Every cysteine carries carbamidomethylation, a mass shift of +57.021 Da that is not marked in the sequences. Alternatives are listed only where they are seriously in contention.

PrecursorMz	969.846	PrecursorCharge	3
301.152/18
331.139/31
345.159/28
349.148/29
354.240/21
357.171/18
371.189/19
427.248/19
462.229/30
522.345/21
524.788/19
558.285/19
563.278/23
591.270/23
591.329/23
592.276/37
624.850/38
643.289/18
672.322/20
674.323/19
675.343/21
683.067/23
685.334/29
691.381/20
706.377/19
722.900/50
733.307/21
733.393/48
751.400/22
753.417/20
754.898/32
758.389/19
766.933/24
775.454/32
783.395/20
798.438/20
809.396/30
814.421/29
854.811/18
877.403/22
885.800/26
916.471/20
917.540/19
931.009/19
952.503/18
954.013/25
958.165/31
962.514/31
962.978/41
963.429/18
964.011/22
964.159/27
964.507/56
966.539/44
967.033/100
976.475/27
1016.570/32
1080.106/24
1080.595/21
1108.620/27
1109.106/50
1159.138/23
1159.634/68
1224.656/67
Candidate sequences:
* FSNLETGQVATIDATISLELITEASKR - 0.90
Formula: C126H211N33O45
Backbone bonds with an ion: 10 of 26
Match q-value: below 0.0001
Residues whose order the peaks leave open: F1-N3, T11-E19, T22-R27
Fragment assignments: 967.03 (y18++ M+1), 966.54 (y18++), 331.14 (b3-H2O), 462.23 (b4), 349.15 (b3), 964.16 (prec-NH3+++), 1108.62 (y21++), 976.48 (b9), 1080.11 (y20++), 591.27 (b5), 1159.14 (y22++), 877.40 (b8), 691.38 (y6), 674.32 (b6-H2O), 917.54 (y8), 931.01 (y17++)

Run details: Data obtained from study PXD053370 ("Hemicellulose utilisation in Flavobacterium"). The sample derives from Flavobacterium sp. F52. Peptides were generated by digestion with trypsin. The experiment used Orbitrap Fusion as its mass spectrometer.